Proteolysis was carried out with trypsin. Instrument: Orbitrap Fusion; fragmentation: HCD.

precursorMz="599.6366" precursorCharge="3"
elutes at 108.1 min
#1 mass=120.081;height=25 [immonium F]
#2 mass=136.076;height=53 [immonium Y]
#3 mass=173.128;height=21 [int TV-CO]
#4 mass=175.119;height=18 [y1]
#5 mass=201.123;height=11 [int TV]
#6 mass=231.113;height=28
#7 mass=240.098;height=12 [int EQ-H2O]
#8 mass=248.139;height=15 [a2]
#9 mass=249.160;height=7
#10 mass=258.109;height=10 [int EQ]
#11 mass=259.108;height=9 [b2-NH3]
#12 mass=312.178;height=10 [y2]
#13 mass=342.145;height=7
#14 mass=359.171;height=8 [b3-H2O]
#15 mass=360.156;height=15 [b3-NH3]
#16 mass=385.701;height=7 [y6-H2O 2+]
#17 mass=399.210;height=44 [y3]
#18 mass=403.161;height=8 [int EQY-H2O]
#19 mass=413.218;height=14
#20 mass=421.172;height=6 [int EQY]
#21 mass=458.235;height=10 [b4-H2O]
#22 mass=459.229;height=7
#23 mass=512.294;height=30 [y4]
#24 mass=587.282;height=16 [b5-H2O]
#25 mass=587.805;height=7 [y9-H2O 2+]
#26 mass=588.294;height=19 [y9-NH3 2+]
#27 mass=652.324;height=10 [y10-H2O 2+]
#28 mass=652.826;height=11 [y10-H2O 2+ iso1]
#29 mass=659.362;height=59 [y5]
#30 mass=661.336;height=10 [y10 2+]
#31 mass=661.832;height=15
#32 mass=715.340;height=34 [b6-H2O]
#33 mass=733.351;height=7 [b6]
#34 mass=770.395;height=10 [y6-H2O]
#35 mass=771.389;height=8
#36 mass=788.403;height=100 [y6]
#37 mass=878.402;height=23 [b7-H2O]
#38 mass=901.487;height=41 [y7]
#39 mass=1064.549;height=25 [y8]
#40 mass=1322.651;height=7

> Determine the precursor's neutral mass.
1795.888 Da. Working: subtract the proton mass 1.00728 from the m/z, then multiply by 3.

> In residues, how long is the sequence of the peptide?
14 residues.

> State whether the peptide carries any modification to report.
The answer is no.

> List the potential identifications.
  QFTVEQYIEFLSHR - 0.99

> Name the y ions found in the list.
y1, y2, y3, y4, y5, y6, y7, y8 and y10.